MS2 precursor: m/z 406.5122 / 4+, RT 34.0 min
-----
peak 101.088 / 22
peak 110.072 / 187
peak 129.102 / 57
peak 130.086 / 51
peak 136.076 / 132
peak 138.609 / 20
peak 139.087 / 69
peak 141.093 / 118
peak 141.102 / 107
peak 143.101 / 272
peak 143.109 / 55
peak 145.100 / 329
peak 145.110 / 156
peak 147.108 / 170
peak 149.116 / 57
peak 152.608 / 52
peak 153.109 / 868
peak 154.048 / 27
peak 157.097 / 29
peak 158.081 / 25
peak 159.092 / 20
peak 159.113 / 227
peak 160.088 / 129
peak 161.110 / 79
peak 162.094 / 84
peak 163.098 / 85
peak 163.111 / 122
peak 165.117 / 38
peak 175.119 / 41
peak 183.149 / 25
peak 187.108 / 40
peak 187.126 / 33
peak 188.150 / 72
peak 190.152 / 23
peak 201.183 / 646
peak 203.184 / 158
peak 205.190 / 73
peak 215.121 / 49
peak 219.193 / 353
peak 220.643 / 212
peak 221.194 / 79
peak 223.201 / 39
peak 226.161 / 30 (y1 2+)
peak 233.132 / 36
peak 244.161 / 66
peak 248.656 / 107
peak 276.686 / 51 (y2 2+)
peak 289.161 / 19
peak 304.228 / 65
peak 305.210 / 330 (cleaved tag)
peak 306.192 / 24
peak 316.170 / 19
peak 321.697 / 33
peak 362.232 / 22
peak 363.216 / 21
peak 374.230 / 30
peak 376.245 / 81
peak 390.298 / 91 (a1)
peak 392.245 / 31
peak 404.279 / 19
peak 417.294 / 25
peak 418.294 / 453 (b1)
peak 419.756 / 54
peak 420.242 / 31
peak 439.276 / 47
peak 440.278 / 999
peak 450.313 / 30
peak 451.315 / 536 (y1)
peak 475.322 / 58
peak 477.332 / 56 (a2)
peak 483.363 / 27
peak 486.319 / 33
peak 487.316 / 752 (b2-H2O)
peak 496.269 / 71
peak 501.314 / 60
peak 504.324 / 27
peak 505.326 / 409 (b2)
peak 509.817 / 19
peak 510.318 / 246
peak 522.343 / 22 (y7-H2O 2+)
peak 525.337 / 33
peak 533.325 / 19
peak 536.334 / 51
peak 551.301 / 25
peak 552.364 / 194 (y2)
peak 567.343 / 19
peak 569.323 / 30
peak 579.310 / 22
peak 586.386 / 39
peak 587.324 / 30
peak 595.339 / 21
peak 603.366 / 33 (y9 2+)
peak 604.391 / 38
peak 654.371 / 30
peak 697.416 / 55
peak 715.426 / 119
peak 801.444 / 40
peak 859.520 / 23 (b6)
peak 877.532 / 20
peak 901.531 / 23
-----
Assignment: [iTRAQ8plex]-LSGLPSLVTK[iTRAQ8plex]
Probability: 98%
Also possible: none close
Mods: an iTRAQ 8-plex tag on the N-terminus and an iTRAQ 8-plex tag on K10
Calculated monoisotopic mass: 1622.0228 Da
Precursor error: -1.9 ppm
Bonds covered: 5 of 9
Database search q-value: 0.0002
Protein match: Peroxisomal acyl-coenzyme A oxidase 2 (ACOX2, Q99424)
Protein positions: 420-429
Species: Homo sapiens
Measured neutral mass: 1622.020 Da

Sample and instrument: The biological material was derived from Homo sapiens. Experimental condition: material: uterosacral ligament connective tissue. Protease used: trypsin. The peptides were measured on Q Exactive.